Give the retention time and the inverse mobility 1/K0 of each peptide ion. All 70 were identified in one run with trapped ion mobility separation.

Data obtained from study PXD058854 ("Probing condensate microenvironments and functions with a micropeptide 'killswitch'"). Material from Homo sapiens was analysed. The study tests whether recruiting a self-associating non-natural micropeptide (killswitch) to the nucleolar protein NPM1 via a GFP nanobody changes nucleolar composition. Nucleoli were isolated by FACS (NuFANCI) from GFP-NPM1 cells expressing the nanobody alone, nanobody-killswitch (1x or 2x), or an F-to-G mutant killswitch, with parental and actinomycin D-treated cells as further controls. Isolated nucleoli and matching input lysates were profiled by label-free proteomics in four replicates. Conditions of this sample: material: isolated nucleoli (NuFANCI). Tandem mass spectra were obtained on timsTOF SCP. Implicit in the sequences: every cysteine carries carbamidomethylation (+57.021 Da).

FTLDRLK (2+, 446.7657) RT 25.6 min; 1/K0 = 0.815
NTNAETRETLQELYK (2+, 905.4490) RT 27.8 min; 1/K0 = 1.138
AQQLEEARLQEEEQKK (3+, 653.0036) RT 16.1 min; 1/K0 = 0.892
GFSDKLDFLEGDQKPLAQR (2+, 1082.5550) RT 39.4 min; 1/K0 = 1.245
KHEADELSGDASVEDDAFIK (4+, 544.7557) RT 30.3 min; 1/K0 = 0.858
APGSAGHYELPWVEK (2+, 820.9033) RT 36.3 min; 1/K0 = 1.062
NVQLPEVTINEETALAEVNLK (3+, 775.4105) RT 52.2 min; 1/K0 = 1.009
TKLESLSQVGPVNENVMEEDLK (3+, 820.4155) RT 40.1 min; 1/K0 = 0.949
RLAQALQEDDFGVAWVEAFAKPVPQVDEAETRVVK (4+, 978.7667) RT 54.6 min; 1/K0 = 1.128
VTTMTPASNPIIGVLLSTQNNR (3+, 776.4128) RT 58.9 min; 1/K0 = 1.028
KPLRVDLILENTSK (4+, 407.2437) RT 34.1 min; 1/K0 = 0.752
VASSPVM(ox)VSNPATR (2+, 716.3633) RT 21.3 min; 1/K0 = 0.977
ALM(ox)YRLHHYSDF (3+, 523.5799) RT 26.3 min; 1/K0 = 0.761
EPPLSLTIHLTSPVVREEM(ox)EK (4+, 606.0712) RT 42.0 min; 1/K0 = 0.918
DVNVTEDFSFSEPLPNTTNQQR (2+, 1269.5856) RT 44.4 min; 1/K0 = 1.304
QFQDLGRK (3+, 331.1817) RT 14.2 min; 1/K0 = 0.652
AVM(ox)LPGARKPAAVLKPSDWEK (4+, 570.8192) RT 31.3 min; 1/K0 = 0.912
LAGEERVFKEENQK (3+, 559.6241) RT 16.5 min; 1/K0 = 0.845
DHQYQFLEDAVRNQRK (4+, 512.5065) RT 28.8 min; 1/K0 = 0.754
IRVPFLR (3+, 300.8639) RT 36.4 min; 1/K0 = 0.660
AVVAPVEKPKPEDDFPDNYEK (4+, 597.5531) RT 27.5 min; 1/K0 = 0.902
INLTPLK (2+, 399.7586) RT 30.2 min; 1/K0 = 0.747
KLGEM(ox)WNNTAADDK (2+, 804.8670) RT 17.6 min; 1/K0 = 1.039
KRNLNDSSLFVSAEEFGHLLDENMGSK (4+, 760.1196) RT 52.6 min; 1/K0 = 0.970
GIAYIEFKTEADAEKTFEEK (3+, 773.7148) RT 38.9 min; 1/K0 = 1.019
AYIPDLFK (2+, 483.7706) RT 43.5 min; 1/K0 = 0.813
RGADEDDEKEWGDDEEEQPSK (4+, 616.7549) RT 15.1 min; 1/K0 = 0.860
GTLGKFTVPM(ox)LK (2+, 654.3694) RT 36.7 min; 1/K0 = 0.993
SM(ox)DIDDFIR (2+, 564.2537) RT 34.3 min; 1/K0 = 0.869
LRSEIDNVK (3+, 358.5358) RT 14.5 min; 1/K0 = 0.701
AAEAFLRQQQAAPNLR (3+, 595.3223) RT 27.7 min; 1/K0 = 0.897
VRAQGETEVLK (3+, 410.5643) RT 14.8 min; 1/K0 = 0.761
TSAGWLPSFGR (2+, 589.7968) RT 41.7 min; 1/K0 = 0.874
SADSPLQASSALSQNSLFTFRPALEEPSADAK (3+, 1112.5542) RT 51.3 min; 1/K0 = 1.112
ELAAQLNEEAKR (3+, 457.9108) RT 19.0 min; 1/K0 = 0.765
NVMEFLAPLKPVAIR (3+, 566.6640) RT 51.4 min; 1/K0 = 0.879
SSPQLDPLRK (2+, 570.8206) RT 21.0 min; 1/K0 = 0.876
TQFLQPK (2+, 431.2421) RT 20.1 min; 1/K0 = 0.780
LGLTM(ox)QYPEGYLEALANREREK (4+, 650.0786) RT 42.6 min; 1/K0 = 0.870
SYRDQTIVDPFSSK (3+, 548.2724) RT 32.5 min; 1/K0 = 0.794
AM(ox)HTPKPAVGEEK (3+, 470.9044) RT 11.2 min; 1/K0 = 0.830
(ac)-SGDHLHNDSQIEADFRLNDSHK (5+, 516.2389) RT 28.2 min; 1/K0 = 0.785
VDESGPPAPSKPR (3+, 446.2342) RT 12.6 min; 1/K0 = 0.700
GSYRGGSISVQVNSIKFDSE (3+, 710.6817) RT 36.2 min; 1/K0 = 0.866
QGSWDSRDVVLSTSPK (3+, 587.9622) RT 28.4 min; 1/K0 = 0.878
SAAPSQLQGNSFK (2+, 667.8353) RT 20.6 min; 1/K0 = 0.937
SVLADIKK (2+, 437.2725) RT 18.9 min; 1/K0 = 0.782
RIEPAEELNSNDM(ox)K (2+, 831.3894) RT 17.4 min; 1/K0 = 1.050
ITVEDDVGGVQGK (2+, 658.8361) RT 22.9 min; 1/K0 = 0.942
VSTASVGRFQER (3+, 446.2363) RT 17.7 min; 1/K0 = 0.729
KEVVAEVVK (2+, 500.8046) RT 16.8 min; 1/K0 = 0.836
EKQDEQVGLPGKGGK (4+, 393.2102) RT 13.4 min; 1/K0 = 0.747
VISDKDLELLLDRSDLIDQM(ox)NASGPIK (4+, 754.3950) RT 50.3 min; 1/K0 = 0.963
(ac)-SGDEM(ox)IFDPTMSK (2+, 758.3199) RT 37.9 min; 1/K0 = 1.026
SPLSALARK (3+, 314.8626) RT 21.6 min; 1/K0 = 0.659
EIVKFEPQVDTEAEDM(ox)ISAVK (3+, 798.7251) RT 46.4 min; 1/K0 = 0.943
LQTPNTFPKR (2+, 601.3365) RT 19.5 min; 1/K0 = 0.896
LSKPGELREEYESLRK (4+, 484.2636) RT 23.2 min; 1/K0 = 0.778
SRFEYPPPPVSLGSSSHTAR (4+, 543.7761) RT 30.7 min; 1/K0 = 0.861
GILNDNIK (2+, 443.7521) RT 24.8 min; 1/K0 = 0.786
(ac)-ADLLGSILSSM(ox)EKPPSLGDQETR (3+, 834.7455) RT 59.4 min; 1/K0 = 1.004
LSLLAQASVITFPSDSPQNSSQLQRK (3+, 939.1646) RT 47.5 min; 1/K0 = 1.053
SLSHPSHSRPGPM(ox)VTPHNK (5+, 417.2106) RT 11.1 min; 1/K0 = 0.749
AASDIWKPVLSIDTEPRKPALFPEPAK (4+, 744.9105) RT 45.7 min; 1/K0 = 0.972
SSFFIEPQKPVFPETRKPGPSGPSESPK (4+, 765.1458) RT 35.0 min; 1/K0 = 0.981
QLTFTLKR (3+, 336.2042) RT 27.9 min; 1/K0 = 0.701
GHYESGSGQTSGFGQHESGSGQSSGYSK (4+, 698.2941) RT 13.1 min; 1/K0 = 0.901
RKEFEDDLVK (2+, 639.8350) RT 18.3 min; 1/K0 = 0.932
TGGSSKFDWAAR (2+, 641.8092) RT 22.0 min; 1/K0 = 0.945
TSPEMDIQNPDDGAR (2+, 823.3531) RT 23.1 min; 1/K0 = 1.027